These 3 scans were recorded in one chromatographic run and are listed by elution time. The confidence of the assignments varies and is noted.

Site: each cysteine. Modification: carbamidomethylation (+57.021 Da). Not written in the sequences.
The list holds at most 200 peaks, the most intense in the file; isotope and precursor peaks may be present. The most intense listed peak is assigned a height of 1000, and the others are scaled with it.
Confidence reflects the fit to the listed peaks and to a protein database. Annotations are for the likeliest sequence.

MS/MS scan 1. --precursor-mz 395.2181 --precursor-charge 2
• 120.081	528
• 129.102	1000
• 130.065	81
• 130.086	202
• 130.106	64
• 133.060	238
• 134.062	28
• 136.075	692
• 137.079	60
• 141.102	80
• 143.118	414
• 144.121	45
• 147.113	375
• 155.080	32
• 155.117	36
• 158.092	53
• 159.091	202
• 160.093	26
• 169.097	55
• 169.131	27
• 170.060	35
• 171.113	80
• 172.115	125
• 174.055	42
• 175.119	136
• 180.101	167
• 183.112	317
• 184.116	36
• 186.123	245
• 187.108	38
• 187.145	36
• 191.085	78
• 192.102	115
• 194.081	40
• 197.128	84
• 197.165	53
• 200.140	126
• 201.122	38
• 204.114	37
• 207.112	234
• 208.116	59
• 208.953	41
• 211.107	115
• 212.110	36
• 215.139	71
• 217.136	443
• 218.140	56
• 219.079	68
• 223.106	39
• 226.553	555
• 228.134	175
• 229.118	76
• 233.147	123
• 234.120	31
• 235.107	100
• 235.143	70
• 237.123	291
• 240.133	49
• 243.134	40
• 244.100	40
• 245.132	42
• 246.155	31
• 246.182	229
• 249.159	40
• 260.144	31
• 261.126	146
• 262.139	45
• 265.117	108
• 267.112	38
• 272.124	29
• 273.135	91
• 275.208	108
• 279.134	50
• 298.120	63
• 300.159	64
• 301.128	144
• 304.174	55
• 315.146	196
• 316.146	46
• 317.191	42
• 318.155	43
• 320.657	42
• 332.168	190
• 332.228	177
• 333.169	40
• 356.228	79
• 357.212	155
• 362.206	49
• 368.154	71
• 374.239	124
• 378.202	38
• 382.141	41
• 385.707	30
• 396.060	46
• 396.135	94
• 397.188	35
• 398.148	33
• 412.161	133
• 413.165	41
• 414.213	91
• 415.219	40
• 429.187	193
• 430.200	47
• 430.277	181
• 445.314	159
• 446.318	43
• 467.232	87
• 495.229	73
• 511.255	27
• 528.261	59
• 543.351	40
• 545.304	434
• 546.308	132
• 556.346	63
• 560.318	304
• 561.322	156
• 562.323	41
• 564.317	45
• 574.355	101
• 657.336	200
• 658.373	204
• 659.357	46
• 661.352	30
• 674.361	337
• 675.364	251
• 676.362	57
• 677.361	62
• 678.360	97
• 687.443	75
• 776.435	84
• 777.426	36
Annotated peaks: 175.119: y1 +R, 246.155: y2 +A, 317.191: y3 +A, 430.277: y4 +I, 545.304: y5 +D, 245.132: b2 +ML, 158.092: y1-NH3, 217.136: a2, 218.140: a2 13C, 546.308: y5 13C
Sequence: MLDIAAR (confidence 25%)

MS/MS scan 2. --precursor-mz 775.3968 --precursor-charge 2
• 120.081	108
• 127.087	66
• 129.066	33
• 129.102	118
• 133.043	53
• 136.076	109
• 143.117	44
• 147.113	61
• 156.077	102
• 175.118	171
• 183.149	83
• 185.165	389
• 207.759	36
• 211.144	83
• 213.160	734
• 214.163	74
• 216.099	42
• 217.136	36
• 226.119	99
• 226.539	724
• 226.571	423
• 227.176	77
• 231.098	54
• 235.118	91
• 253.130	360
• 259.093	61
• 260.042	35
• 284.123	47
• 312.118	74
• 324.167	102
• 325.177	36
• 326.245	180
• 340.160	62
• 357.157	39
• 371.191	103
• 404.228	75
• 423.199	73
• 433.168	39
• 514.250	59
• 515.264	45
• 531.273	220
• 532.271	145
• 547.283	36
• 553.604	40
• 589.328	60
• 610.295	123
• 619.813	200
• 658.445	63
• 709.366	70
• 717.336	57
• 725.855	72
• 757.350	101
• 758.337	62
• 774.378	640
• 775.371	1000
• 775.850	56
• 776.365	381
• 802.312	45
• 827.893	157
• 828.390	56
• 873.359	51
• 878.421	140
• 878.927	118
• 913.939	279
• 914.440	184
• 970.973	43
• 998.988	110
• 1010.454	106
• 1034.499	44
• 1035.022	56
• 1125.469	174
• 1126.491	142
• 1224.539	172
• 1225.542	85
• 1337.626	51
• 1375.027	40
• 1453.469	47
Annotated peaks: 156.077: y1 +H, 253.130: y2 +P, 324.167: y3 +A, 610.295: y6 +SQA, 709.366: y7 +V, 1010.454: y10 +GDE, 1125.469: y11 +D, 1224.539: y12 +V, 1337.626: y13 +I, 725.855: y14++ +L, 213.160: b2 +VL, 326.245: b3 +I, 235.118: y2-H2O, 185.165: a2, 214.163: b2 13C, 1225.542: y12 13C
Sequence: VLIVDGDEVSQAAPH (confidence 99%)

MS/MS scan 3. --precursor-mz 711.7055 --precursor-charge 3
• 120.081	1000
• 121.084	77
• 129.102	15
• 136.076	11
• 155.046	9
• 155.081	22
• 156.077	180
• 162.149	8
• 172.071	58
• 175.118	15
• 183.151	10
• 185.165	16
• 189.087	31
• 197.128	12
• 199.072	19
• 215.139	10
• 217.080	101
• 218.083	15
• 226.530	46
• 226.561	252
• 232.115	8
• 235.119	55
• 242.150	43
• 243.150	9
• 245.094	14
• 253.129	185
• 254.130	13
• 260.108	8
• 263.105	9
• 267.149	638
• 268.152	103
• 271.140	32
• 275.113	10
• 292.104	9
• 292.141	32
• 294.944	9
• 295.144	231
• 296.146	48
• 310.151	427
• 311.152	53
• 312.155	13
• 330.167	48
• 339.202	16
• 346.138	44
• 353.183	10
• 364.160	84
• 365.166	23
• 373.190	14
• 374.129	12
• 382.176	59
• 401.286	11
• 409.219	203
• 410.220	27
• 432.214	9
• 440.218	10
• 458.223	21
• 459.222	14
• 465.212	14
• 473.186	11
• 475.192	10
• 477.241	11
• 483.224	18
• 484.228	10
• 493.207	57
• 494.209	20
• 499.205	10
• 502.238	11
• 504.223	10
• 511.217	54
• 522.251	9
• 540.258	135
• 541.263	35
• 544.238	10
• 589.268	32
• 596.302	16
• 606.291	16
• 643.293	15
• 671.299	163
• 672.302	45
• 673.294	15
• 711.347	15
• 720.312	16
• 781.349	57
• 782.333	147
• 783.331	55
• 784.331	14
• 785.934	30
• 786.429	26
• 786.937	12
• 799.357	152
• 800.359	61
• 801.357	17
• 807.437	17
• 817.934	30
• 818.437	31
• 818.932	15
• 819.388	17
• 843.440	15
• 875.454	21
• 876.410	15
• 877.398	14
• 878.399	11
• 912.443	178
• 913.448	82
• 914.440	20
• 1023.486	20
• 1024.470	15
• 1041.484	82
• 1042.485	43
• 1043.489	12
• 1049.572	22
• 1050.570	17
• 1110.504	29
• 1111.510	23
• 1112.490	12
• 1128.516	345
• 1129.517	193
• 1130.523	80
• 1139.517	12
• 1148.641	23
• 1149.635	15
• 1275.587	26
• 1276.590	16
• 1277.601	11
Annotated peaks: 175.118: y1 +R, 401.286: y3 +IL, 807.437: y7, 1049.572: y9 +NK, 1148.641: y10 +V, 817.934: y14++, 875.454: y15++ +D, 172.071: b2 +GN, 271.140: b3 +V, 596.302: b6 +IDP, 785.934: y14-CH4SO++, 843.440: y15-CH4SO++, 155.046: b2-NH3, 253.129: b3-H2O, 136.076: Y immonium, 254.130: b3-H2O 13C, 818.437: y14++ 13C, 818.932: y14++ 13C2, 1050.570: y9 13C, 1149.635: y10 13C
Sequence: GNVIDPM(ox)EIVNKYGADILR (confidence 90%)

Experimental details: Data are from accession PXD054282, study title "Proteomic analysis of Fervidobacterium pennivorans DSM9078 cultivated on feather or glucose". The specimen is from Fervidobacterium pennivorans DSM 9078. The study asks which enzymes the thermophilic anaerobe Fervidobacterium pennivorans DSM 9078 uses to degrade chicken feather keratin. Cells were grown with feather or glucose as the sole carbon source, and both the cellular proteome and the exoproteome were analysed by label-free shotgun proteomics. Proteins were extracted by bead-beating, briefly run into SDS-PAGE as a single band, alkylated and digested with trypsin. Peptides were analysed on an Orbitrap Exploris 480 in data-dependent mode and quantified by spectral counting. Sample details: strain: DSM 9078; genome: CP003260. Enzyme: trypsin. MS used: Orbitrap Exploris 480.